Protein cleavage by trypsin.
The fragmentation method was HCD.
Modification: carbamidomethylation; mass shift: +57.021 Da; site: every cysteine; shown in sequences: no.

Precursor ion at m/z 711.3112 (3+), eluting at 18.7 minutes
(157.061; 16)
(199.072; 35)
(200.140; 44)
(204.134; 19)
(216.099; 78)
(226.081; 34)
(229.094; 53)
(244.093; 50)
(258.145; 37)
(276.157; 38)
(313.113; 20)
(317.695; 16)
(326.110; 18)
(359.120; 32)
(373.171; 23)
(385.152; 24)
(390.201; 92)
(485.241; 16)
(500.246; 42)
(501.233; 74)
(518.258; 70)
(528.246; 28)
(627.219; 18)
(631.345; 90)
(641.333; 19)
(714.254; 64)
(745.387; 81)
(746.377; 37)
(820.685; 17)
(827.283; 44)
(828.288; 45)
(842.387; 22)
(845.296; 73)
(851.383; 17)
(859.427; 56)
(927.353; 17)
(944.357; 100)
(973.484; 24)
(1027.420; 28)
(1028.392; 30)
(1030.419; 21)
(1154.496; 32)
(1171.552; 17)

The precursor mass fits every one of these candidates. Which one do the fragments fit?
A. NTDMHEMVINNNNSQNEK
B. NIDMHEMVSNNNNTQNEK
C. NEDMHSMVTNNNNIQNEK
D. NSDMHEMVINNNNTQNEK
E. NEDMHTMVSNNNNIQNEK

C fits best.

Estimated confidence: near certain
Ions assigned: 216.10: a2, 226.08: b2-H2O, 229.09: NN internal, 244.09: b2, 258.15: y2-H2O, 276.16: y2, 359.12: b3, 373.17: y3-NH3, 390.20: y3, 500.25: y4-H2O, 501.23: y4-NH3, 518.26: y4, 627.22: b5, 631.35: y5, 714.25: b6, 745.39: y6, 827.28: b7-H2O, 828.29: b7-H2O isotope, 845.30: b7, 859.43: y7, 944.36: b8, 973.48: y8, 1028.39: b9-NH3, 1171.55: y10-NH3